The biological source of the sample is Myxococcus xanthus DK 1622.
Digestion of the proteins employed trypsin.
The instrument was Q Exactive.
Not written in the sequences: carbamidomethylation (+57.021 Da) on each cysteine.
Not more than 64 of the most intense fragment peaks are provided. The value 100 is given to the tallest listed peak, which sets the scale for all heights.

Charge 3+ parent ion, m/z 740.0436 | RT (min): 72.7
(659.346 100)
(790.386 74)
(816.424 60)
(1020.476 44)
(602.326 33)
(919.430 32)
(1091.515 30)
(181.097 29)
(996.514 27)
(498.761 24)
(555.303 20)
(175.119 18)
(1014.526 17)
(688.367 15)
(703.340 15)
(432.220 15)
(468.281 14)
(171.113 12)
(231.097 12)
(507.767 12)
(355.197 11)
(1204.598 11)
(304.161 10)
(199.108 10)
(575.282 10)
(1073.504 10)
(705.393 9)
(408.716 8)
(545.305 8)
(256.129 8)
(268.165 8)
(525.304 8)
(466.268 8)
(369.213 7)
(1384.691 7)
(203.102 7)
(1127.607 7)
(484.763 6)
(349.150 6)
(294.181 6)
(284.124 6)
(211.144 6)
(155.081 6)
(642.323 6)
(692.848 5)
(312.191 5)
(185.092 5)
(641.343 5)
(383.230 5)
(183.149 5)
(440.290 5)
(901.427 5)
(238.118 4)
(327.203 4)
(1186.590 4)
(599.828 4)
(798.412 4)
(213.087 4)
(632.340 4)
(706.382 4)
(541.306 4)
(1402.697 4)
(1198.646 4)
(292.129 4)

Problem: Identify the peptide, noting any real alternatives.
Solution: IPSAVGYQPTLATEMGGLQER (0.98)

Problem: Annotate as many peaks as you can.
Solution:
171.113,AV internal
175.119,y1
181.097,PT-H2O internal
183.149,a2
185.092,PS internal
199.108,PT internal
203.102,TE-CO internal
211.144,b2
213.087,TE-H2O internal
231.097,TE internal
238.118,PSA-H2O internal
256.129,PSA internal
292.129,YQ internal
294.181,PTL-H2O internal
304.161,y2
312.191,PTL internal
349.150,GYQ internal
355.197,PSAV internal
369.213,b4
383.230,PTLA internal
432.220,y3
440.290,a5
468.281,b5
525.304,b6
545.305,y4
575.282,PSAVGY internal
602.326,y5
641.343,y6-H2O
642.323,y6-NH3
659.346,y6
688.367,b7
692.848,y13-H2O++
790.386,y7
798.412,b8-H2O
816.424,b8
901.427,y8-H2O
919.430,y8
996.514,b10-H2O
1014.526,b10
1020.476,y9
1073.504,y10-H2O
1091.515,y10
1127.607,b11
1186.590,y11-H2O
1198.646,b12
1204.598,y11
1384.691,y13-H2O
1402.697,y13

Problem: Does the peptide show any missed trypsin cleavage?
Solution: Count: 0.

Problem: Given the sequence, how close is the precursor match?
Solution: Calculated m/z: 740.0439; error: -0.4 ppm.

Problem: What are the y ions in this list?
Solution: y1, y2, y3, y4, y5, y6, y7, y8, y9, y10, y11 and y13.

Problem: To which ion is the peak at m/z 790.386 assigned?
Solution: The signal at m/z 790.386 is annotated y7: the last 7 residues (MGGLQER), charge 1+.